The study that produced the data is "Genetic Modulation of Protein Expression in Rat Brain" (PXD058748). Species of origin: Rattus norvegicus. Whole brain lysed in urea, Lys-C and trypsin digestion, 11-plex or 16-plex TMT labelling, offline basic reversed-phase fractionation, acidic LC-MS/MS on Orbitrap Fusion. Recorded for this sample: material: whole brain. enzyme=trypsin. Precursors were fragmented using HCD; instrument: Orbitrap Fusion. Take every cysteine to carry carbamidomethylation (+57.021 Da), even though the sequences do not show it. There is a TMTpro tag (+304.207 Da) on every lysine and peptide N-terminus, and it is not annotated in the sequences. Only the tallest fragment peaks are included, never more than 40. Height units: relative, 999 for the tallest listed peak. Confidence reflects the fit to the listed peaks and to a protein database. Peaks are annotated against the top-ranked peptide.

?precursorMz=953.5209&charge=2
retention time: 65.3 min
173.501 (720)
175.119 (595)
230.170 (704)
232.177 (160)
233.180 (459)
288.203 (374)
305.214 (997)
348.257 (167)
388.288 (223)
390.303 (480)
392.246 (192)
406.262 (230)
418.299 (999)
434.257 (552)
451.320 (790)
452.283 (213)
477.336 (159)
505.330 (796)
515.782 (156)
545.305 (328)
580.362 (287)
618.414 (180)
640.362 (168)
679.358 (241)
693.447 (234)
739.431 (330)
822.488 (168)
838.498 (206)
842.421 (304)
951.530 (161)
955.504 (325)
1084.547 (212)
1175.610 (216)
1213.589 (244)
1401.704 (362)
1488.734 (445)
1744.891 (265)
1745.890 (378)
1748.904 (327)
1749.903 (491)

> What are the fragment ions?
y_1 451.320
y_2 580.362
y_3 693.447
y_4 822.488
y_5 951.530
b_1 434.257
b_4 679.358
b_5 842.421
b_6 955.504
b_7 1084.547
b_8 1213.589
a_1 406.262
intact tag 305.214

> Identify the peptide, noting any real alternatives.
ESTGYLEELEK
Estimated probability: 0.99

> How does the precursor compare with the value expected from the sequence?
Theoretical m/z = 953.5187, thus error = +2.3 ppm.